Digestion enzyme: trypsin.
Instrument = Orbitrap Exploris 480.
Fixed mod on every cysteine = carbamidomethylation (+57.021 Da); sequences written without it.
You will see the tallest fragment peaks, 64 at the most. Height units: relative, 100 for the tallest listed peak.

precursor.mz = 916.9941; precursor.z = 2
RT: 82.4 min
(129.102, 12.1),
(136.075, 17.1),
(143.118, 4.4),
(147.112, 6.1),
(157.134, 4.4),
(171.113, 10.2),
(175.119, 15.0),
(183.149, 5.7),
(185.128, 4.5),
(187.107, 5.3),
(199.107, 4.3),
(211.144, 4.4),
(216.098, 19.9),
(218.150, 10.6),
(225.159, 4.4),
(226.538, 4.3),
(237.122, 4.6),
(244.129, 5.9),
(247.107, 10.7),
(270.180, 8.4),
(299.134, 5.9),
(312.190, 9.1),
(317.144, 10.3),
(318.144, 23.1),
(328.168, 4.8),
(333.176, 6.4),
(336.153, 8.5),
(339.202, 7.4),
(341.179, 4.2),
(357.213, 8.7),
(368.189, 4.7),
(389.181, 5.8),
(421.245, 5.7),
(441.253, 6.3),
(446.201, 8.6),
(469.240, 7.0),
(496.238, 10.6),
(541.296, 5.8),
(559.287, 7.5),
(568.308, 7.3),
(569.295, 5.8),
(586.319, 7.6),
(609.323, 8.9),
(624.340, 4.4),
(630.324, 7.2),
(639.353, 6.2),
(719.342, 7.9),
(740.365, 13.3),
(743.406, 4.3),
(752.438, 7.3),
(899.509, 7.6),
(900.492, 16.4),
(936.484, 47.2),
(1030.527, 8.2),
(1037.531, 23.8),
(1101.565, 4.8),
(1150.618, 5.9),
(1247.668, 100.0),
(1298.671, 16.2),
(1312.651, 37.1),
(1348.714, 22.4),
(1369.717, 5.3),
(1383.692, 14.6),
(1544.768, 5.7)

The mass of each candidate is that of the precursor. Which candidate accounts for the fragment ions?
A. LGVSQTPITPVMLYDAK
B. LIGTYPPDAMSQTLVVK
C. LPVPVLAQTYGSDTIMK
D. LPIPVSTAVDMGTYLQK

Answer A: LGVSQTPITPVMLYDAK.

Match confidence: high
Marked peaks:
y11: 1247.668
y8: 936.484
y9: 1037.531
y12: 1348.714
internal SQ: 216.098
immonium Y: 136.075
y6: 740.365
y1-18: 129.102
y2: 218.150
y4: 496.238
internal SQT: 317.144
b2: 171.113
internal TPI: 312.190
y5: 609.323
b4: 357.213
b3: 270.180
internal PVMLYD: 719.342
b6: 586.319
b4-18: 339.202
b6-18: 568.308
y3: 333.176
internal PVML: 441.253
internal PITPVM: 639.353
y1: 147.112
internal GVS: 244.129
y10: 1150.618
internal SQT-18: 299.134
b6-17: 569.295
internal PI-28: 183.149
internal VS: 187.107
internal PVM: 328.168
a2: 143.118
y11^2: 624.340
internal PI: 211.144
internal TP: 199.107